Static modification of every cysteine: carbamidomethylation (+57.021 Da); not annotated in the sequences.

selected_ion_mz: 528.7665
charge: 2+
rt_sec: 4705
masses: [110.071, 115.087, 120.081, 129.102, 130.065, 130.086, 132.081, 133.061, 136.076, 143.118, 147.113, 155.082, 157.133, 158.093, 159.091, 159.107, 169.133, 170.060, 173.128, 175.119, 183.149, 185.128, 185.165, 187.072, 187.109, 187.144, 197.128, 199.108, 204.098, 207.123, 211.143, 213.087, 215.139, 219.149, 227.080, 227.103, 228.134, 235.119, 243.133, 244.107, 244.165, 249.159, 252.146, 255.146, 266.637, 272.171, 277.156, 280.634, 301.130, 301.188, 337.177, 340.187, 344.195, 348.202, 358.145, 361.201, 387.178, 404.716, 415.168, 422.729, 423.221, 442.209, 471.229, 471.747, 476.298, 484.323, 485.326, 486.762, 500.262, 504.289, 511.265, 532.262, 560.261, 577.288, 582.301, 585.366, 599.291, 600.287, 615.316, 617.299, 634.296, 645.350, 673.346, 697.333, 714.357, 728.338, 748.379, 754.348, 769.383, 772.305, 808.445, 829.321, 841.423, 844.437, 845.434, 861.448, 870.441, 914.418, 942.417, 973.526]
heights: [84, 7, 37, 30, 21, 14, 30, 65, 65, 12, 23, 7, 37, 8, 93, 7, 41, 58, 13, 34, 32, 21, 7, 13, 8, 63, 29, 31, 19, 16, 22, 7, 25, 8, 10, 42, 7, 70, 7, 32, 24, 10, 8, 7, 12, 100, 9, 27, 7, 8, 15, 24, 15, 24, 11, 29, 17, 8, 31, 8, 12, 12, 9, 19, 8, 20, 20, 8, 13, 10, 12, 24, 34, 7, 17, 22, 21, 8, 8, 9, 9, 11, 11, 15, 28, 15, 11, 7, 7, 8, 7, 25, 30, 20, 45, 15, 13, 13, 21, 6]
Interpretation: WGVPHIYAN [good, 95%]
PTMs: none | Formula: C51H69N13O12 | Mass error: -0.4 ppm | Intensity explained: 23% | Bonds covered: 7 of 8 | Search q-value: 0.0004 | Source protein: Penicillin amidase (Peptidase S45) (Rmet_5635, Q1LBI2) | Residues: 50-58 | Organism: Cupriavidus metallidurans | Cleavage: one end was not made by the enzyme | Order not shown by the fragments: I6-Y7
Ions assigned: 110.071 = immonium H; 133.061 = y1; 136.076 = immonium Y; 159.091 = immonium W; 187.072 = y2-NH3; 204.098 = y2; 244.107 = b2; 348.202 = int. PHI; 511.265 = int. PHIY; 577.288 = b5; 582.301 = int. PHIYA; 617.299 = y5; 697.333 = y6-NH3; 714.357 = y6; 870.441 = y8

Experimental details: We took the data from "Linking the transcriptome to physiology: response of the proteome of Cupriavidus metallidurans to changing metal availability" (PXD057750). Material from Cupriavidus metallidurans CH34 was analysed. The sample: medium: Tris-buffered mineral salt medium with sodium gluconate. The sample was digested using trypsin. Peptides were fragmented with HCD and the spectra were recorded on Orbitrap Exploris 480.